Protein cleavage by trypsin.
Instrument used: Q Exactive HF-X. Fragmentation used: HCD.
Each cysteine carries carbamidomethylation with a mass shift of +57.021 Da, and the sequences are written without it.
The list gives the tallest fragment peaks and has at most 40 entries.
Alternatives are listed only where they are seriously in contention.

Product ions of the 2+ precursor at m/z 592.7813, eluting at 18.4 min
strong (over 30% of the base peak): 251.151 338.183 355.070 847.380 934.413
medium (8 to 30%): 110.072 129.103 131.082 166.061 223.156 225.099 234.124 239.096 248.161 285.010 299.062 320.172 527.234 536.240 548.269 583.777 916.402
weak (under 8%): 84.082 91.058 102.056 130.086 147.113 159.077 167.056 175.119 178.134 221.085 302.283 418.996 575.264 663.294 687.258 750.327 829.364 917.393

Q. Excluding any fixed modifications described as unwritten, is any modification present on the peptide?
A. None.

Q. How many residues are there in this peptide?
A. 11 amino acid residues.

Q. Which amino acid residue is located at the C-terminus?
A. Lysine, K.

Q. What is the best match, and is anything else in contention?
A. LHSPSDGNETK
Confidence in the match: 99%

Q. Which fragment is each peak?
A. y1 +K 147.113, y2 +T 248.161, y5 +GNE 548.269, y6 +D 663.294, y7 +S 750.327, y8 +P 847.380, y9 +S 934.413, y10 2+ +H 536.240, b2 +LH 251.151, b3 +S 338.183, y1-H2O 129.103, y1-NH3 130.086, y8-H2O 829.364, y9-H2O 916.402, y9-NH3 917.393, y10-H2O 2+ 527.234, b3-H2O 320.172, a2 223.156, p-H2O 2+ 583.777, HS internal 225.099, Imm-K-NH3 84.082, Imm-E 102.056, Imm-H 110.072

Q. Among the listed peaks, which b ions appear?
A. b2 and b3.

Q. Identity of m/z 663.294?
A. The ion observed at m/z 663.294 is y6. It represents the last 6 residues (DGNETK), charge 1+.

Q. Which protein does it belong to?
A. N/a (Copine, D7FXN0), residues 45 to 55.

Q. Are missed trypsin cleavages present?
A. No site was missed.